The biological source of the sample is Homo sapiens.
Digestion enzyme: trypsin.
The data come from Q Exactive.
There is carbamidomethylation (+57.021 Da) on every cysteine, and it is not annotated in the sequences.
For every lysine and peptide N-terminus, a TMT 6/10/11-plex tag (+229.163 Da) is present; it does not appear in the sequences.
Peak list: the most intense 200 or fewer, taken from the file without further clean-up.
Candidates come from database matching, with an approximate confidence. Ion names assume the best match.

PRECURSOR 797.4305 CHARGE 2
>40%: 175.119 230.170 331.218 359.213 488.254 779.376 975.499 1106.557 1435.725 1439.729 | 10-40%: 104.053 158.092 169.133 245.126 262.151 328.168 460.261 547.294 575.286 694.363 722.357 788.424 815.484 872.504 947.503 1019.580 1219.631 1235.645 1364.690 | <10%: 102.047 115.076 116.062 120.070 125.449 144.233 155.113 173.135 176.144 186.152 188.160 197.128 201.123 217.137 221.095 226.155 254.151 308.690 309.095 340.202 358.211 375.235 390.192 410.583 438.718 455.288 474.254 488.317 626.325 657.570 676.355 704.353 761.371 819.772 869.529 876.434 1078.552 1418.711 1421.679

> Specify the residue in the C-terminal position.
R, that is, arginine.

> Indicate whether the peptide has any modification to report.
None.

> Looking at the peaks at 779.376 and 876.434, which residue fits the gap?
Gap: 97.058 | Match: proline (P) | Residue mass: 97.053

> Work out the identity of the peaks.
175.12: y1 | 262.15: y2 | 375.24: y3 | 488.32: y4 | 815.48: y7 | 872.50: y8 | 1019.58: y9 | 1235.65: y11 | 359.21: b1 | 488.25: b2 | 575.29: b3 | 722.36: b4 | 779.38: b5 | 876.43: b6 | 975.50: b7 | 1219.63: b9 | 158.09: y1-NH3 | 245.13: y2-NH3 | 358.21: y3-NH3 | 704.35: b4-H2O | 761.37: b5-H2O | 331.22: a1 | 460.26: a2 | 547.29: a3 | 694.36: a4 | 947.50: a7 | 788.42: parent-H2O²⁺ | 169.13: int(PV-CO) | 197.13: int(PV) | 201.12: int(IS) | 254.15: int(GPV) | 328.17: int(PVM) | 104.05: Imm-M | 230.17: cleaved tag

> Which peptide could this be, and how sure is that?
EESFGPVMIISR
Probability: 0.99

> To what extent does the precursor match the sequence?
Theoretical m/z = 797.4290, thus error = +1.8 ppm.